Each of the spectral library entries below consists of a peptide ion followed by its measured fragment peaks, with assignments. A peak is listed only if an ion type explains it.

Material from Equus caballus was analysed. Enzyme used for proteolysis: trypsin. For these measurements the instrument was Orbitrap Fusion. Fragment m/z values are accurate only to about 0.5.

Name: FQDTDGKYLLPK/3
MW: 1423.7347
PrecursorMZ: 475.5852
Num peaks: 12
244.2 7 y2
276.2 16 b2
391.3 6 b3
410.0 100 y7(2+)
518.1 17 y9(2+)
575.4 93 y10(2+)
590.3 10 b5-17
591.2 4 b5-17 M+1
607.4 28 b5
608.4 6 b5 M+1
633.5 9 y5
639.5 33 y11(2+)
P(correct): 0.90

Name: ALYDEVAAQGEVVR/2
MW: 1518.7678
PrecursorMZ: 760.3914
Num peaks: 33
274.2 14 y2
373.2 32 y3
502.3 21 y4
559.3 100 y5
560.3 26 y5 M+1
592.2 27 b5
673.3 9 b6-18
687.4 65 y6
688.3 23 y6 M+1
691.3 48 b6
692.3 23 b6 M+1
741.4 19 y7-17
751.7 83 prec-18(2+)
758.3 17 y7
812.4 10 y8-17
815.3 9 b8-18
829.4 86 y8
830.5 19 y8 M+1
833.4 59 b8
834.5 19 b8 M+1
928.5 40 y9
929.6 11 y9 M+1
943.5 27 b9-18
961.4 58 b9
962.3 25 b9 M+1
1018.4 9 b10
1057.6 21 y10
1147.5 32 b11
1172.5 13 y11
1246.6 24 b12
1247.5 15 b12 M+1
1345.6 32 b13
1346.6 10 b13 M+1
P(correct): 0.99